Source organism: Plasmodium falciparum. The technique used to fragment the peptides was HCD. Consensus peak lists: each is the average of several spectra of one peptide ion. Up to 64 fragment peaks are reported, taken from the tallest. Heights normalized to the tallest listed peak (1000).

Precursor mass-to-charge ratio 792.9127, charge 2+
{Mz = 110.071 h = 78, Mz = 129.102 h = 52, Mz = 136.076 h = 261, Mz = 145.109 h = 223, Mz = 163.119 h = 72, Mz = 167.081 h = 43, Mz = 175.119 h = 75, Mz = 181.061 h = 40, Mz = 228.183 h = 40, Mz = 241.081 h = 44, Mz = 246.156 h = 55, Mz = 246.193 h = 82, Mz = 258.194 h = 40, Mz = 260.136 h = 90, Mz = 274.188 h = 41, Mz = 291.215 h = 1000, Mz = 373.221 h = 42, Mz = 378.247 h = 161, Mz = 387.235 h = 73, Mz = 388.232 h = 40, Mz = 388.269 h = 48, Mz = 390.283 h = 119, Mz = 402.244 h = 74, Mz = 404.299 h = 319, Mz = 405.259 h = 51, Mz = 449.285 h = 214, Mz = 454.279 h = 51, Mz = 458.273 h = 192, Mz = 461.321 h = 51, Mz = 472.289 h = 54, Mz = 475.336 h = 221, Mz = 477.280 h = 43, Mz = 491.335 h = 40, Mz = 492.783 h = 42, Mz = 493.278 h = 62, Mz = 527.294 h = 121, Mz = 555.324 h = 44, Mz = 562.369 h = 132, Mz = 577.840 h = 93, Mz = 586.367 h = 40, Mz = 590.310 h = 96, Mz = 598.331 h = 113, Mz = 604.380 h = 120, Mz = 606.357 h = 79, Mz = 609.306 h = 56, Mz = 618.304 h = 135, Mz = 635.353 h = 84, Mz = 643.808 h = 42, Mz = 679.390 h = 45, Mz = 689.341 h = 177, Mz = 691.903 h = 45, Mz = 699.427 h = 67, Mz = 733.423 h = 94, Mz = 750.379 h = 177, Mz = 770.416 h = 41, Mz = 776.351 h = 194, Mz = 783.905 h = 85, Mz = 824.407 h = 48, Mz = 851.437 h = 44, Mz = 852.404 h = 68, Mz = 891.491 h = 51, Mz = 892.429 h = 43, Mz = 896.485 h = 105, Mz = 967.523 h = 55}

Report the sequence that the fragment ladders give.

For the precursor at m/z 792.9127 in charge state 2+, the neutral mass is 1583.811 Da.

y series, C-terminal residue first, counted from water plus a proton (19.018):
y1 291.215: +272.197 = K(+144.10)
y2 404.299: +113.084 = L/I
y3 475.336: +71.037 = A
y4 604.380: +129.044 = E
y5 733.423: +129.043 = E
y6 896.485: +163.062 = Y
y7 967.523: +71.038 = A
MH+ minus the last y ion: 617.30 = a stretch that the mass alone does not identify

b series | from N-terminus | start H+ (1.007):
b1 258.194: +257.187 = L/I with the terminal +144.10
b2 387.235: +129.041 = E
b3 458.273: +71.038 = A
b 618.304: +160.031 = perhaps C + G (order unknown)
b 689.341: +71.037 = A
b 852.404: +163.063 = Y

Sequence with mass gaps: (+144.10)-LEA{160.031}AYEEALK(+144.10). Each L may be isoleucine.

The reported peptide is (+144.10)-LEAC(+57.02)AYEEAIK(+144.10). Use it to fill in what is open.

The gap of 160.031 is C(+57.02), calculated 160.031.
The peptide's calculated mass is 1583.811 Da.

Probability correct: 99%
Peak labels:
mz,ion
291.215,y1
404.299,y2
475.336,y3
604.380,y4
733.423,y5
896.485,y6
967.523,y7
258.194,b1
387.235,b2
458.273,b3
618.304,b4
689.341,b5
852.404,b6
274.188,y1-NH3
586.367,y4-H2O
590.310,a4
824.407,a6
783.905,parent-H2O 2+
136.076,immonium Y
145.109,cleaved tag
388.232,b2 iso1